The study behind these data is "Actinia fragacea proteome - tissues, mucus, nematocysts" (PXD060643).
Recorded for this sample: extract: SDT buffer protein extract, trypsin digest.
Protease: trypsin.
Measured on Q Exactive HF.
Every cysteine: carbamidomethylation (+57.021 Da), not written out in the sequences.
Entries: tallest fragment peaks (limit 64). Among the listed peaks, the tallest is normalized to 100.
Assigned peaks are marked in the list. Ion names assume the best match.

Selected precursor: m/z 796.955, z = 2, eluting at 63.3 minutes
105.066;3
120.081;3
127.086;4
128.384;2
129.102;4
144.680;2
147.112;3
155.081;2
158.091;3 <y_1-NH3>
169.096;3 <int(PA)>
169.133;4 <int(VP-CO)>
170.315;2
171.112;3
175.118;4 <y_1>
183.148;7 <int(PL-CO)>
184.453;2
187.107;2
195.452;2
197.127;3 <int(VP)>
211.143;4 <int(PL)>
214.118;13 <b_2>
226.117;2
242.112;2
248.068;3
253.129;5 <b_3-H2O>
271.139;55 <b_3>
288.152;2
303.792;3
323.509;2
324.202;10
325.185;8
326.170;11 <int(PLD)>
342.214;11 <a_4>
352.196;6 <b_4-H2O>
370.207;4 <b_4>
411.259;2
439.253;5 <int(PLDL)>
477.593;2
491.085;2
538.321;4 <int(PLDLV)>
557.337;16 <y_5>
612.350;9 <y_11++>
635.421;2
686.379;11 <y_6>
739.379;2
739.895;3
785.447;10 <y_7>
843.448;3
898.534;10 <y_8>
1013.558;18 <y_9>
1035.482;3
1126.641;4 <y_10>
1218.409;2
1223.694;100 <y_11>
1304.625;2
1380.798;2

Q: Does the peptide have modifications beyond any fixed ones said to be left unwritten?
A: No modification to report.

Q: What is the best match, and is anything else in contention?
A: VNGVPLDLVEPATLR (99%)

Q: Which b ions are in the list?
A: b2, b3 and b4.